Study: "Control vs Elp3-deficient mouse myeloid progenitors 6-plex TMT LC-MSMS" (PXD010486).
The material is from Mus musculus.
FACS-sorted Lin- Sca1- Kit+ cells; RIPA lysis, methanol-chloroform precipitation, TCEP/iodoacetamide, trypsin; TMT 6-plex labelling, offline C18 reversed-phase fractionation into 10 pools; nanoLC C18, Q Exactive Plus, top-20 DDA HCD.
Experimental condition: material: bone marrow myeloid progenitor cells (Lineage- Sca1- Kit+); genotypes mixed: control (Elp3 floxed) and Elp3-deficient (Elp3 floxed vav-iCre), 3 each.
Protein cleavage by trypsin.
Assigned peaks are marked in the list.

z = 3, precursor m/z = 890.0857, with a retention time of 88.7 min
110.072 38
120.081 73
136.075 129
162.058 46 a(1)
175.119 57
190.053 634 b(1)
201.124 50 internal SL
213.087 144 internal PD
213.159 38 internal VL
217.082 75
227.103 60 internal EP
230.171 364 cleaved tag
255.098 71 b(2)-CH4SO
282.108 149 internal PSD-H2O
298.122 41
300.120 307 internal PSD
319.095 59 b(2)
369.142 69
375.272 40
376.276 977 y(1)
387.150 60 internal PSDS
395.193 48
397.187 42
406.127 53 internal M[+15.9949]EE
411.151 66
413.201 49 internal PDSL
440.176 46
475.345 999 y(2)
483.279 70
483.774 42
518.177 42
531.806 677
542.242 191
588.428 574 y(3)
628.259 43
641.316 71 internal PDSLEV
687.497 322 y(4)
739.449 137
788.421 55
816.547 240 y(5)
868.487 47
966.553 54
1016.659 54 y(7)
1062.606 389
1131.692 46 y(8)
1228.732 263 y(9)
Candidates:
- [+42.0106]-M[+15.9949]EPSDSASTAM[+15.9949]EEPDSLEVLVK[+229.1629] (0.90)
Mods: acetylation on the N-terminus, oxidation on M1, oxidation on M11 and a TMT 6/10/11-plex tag on K22 | Molecular formula: C108[13C]4H183N24[15N]O45S2 | Theoretical neutral mass: 2667.2346 Da | Share of listed intensity explained: 69% | Bonds covered: 10 of 21 | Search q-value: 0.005 | Protein match: Large proline-rich protein BAG6 (Bag6, Q9Z1R2) | Residues: 1-22 | Taxon: Mus musculus